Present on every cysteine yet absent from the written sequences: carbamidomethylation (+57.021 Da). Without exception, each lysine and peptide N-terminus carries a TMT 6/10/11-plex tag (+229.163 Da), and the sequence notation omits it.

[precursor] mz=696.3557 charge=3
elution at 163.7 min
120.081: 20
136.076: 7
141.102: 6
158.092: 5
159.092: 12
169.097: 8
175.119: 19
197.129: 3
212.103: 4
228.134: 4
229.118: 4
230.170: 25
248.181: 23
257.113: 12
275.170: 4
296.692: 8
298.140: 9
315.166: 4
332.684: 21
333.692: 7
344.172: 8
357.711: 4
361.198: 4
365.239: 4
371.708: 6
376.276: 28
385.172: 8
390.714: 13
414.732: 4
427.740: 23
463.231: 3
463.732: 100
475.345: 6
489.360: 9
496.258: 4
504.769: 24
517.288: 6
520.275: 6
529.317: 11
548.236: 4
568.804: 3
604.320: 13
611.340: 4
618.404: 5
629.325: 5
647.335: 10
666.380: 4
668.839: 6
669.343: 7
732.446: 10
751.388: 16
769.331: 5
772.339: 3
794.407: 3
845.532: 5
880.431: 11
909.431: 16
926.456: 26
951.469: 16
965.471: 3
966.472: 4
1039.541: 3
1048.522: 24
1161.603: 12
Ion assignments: 175.12 -> y_1, 361.20 -> y_2, 517.29 -> y_4, 604.32 -> y_5, 751.39 -> y_6, 880.43 -> y_7, 951.47 -> y_8, 1048.52 -> y_9, 1161.60 -> y_10, 275.17 -> b_2++, 332.68 -> b_3++, 926.46 -> b_5, 463.73 -> b_5++, 1039.54 -> b_6, 520.28 -> b_6++, 568.80 -> b_7++, 668.84 -> b_9++, 158.09 -> y_1-NH3, 344.17 -> y_2-NH3, 647.34 -> b_3-NH3, 794.41 -> b_4-NH3, 909.43 -> b_5-NH3, 365.24 -> a_1, 141.10 -> int(PA-CO), 169.10 -> int(PA), 229.12 -> int(DI), 298.14 -> int(PAE), 120.08 -> Imm-F, 136.08 -> Imm-Y, 159.09 -> Imm-W, 230.17 -> tag ion, 669.34 -> b_9++ isotope
Candidates, best first:
1. YRDFDIPAEFSGVWR: secure
Precursor error: -1.1 ppm; Matched intensity: 62%; Precursor neutral mass: 2086.045 Da; Residues the ladder does not order: Y1-R2, F4-D5, G12-V13

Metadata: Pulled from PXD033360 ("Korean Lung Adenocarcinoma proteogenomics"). The sample was taken from Homo sapiens. The sample: material: lung tissue; clinical group: never-smoker lung adenocarcinoma without EGFR or ALK alteration; extract: tryptic peptides, high-pH reversed-phase fraction, global proteome; fraction: 21. Digest: trypsin. Instrument: Q Exactive (fragmentation by HCD).